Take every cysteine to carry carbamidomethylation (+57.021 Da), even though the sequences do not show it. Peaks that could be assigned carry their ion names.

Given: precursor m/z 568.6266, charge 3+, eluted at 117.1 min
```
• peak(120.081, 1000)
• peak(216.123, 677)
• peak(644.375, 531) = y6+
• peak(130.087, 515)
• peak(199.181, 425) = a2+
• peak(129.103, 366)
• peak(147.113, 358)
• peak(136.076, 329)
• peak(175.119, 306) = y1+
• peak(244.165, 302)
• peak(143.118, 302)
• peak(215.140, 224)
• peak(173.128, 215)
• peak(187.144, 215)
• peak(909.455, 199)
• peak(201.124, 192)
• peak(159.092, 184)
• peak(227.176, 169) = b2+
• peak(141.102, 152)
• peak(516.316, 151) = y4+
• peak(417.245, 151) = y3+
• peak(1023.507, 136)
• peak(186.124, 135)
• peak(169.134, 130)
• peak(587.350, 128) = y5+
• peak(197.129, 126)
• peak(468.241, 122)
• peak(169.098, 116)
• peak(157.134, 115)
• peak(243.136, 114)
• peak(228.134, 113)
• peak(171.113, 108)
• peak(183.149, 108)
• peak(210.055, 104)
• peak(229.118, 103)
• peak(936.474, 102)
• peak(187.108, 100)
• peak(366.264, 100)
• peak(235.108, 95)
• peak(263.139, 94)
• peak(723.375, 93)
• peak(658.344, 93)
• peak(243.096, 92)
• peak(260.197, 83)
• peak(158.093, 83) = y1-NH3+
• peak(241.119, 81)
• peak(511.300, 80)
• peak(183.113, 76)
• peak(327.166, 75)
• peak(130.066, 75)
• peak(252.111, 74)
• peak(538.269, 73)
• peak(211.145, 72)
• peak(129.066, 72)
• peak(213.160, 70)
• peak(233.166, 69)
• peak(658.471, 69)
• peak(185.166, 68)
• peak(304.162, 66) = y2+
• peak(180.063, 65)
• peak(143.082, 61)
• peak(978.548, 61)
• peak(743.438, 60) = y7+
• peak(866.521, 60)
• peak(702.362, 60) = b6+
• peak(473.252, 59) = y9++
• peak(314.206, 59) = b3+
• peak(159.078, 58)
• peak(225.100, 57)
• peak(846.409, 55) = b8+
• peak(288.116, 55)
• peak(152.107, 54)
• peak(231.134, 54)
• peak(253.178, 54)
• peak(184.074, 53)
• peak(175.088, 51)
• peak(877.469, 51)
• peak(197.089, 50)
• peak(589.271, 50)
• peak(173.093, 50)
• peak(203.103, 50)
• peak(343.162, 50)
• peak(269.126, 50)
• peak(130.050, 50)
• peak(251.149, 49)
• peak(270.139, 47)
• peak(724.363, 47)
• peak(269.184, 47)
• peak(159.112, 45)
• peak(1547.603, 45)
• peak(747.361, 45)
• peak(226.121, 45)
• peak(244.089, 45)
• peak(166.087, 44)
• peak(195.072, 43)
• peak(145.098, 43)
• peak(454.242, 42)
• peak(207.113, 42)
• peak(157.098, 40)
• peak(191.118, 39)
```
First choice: IISMQEGSDVGAVLER (confidence 99%)
PTMs: none | Calculated mass: 1702.8560 Da | Explained intensity: 18% | Bonds covered: 12 of 15 | From protein: arginine kinase (argk-1, O45518) | Taxon: Caenorhabditis elegans | Measured neutral mass: 1702.858 Da | Residues the ladder does not order: M4-E6

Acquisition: Species listed for the study: Caenorhabditis elegans and Homo sapiens. The protease used was trypsin. The mass spectrometer used was Q Exactive HF, with HCD as the fragmentation method.